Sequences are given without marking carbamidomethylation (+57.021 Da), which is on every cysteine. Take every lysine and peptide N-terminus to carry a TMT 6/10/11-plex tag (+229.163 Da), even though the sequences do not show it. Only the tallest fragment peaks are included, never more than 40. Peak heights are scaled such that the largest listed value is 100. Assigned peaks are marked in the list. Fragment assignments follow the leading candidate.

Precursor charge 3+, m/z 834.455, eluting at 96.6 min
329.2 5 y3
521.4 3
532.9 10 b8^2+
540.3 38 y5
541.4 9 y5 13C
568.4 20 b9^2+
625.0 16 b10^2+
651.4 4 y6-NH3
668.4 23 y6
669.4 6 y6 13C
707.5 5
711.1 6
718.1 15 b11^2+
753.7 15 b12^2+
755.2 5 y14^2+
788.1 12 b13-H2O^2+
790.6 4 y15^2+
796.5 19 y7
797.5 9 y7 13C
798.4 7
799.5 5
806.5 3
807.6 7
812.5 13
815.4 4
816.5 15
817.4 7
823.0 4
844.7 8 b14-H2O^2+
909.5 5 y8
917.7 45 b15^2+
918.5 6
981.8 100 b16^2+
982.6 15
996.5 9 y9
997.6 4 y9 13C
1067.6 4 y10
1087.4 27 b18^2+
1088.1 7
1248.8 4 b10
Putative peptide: IHVDDIAAALWASLQQPNPGR, probability 0.99
Formula: C109[13C]4H178N31[15N]O32; Theoretical neutral mass: 2500.3389 Da; Bond coverage: 12 of 20; From protein: NAD-dependent epimerase/dehydratase domain-containing protein (Synpcc7942_0222, Q31RR5); Location: 179-199; Organism: Synechococcus elongatus; Precursor neutral mass: 2500.343 Da

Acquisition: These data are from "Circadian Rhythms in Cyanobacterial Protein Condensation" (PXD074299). The sample derives from Synechococcus elongatus PCC 7942 = FACHB-805. Experimental condition: strain: PCC 7942; time: dawn; extract: soluble supernatant fraction. Digestion of the proteins employed trypsin. Fragmentation by CID; spectra measured on Orbitrap Fusion Lumos. Low-resolution MS/MS; allow 0.5 m/z on fragment masses.